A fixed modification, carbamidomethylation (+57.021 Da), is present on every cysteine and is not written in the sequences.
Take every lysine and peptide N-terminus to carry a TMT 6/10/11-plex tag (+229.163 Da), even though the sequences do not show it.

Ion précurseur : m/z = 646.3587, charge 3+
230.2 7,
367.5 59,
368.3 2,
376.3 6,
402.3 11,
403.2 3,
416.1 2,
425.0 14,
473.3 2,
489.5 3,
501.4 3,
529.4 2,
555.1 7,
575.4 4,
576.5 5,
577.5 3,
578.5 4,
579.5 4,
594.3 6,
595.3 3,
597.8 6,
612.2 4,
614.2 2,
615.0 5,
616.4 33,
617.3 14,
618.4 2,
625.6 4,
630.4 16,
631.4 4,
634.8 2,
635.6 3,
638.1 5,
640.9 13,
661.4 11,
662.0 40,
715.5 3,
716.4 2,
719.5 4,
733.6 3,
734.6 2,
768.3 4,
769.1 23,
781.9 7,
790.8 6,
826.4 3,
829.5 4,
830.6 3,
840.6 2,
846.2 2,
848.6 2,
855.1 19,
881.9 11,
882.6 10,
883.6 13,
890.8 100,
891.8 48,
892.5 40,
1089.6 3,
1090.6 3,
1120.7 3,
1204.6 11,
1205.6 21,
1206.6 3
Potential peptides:
#1 GDVDVNMEDKK (0.99)
Mods: only the fixed ones; Monoisotopic mass: 1936.0544 Da; Mass error: -0.1 ppm; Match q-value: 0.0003; Source protein: 1-phosphatidylinositol 4,5-bisphosphate phosphodiesterase gamma-2 (PLCG2, P16885); Location: 462-472; Observed mass: 1936.054 Da; Order taken from the database: G1-D2, V5-N6
Fragment annotation: [(367.5, "y2(2+)"), (376.3, "y1"), (402.3, "b2"), (403.2, "b2 iso1"), (425.0, "y3(2+)"), (473.3, "a3"), (489.5, "y4(2+)"), (501.4, "b3"), (555.1, "y5(2+)"), (616.4, "b4"), (617.3, "b4 iso1"), (661.4, "y7(2+)"), (733.6, "y2"), (734.6, "y2 iso1"), (829.5, "b6"), (848.6, "y3"), (1089.6, "b8"), (1204.6, "b9"), (1205.6, "y6-17"), (1206.6, "y6-17 iso1")]

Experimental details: The biological material was derived from Homo sapiens. Enzyme used for proteolysis: trypsin. MS instrument: Orbitrap Fusion Lumos | fragmentation: CID. MS2 resolution: low (0.5 m/z tolerance).